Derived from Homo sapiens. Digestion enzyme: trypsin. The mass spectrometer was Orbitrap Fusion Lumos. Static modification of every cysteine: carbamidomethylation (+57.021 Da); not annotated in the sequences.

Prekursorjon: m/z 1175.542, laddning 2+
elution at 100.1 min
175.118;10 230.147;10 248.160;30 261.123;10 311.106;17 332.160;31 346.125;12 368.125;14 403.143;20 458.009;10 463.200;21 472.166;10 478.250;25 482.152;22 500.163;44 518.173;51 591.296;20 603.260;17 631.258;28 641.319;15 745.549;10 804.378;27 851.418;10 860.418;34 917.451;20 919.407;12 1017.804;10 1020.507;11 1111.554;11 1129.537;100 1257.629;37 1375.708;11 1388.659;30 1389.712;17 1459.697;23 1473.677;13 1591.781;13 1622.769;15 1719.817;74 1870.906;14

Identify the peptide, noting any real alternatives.
* N[+0.9840]GTEDLPYAMKPIDYYTETK, probability 95%

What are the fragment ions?
248.160 = y2, 478.250 = y4, 641.319 = y5, 804.378 = y6, 919.407 = y7, 1129.537 = y9, 1257.629 = y10, 1388.659 = y11, 1459.697 = y12, 1622.769 = y13, 1719.817 = y14, 860.418 = y14²⁺, 403.143 = b4, 518.173 = b5, 631.258 = b6, 230.147 = y2-H2O, 851.418 = y14-H2O²⁺, 500.163 = b5-H2O, 603.260 = a6, 261.123 = internal PY, 332.160 = internal PYA, 346.125 = internal TED, 463.200 = internal PYAM, 591.296 = internal PYAMK

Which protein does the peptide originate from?
Sterol-4-alpha-carboxylate 3-dehydrogenase, decarboxylating (NSDHL, Q15738), residues 157 to 176.

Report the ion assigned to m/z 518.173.
The peak at m/z 518.173 is b5: the first 5 residues (NGTED), charge 1+.

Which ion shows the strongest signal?
m/z 1129.537, ion y9, the last 9 residues (PIDYYTETK), charge 1+.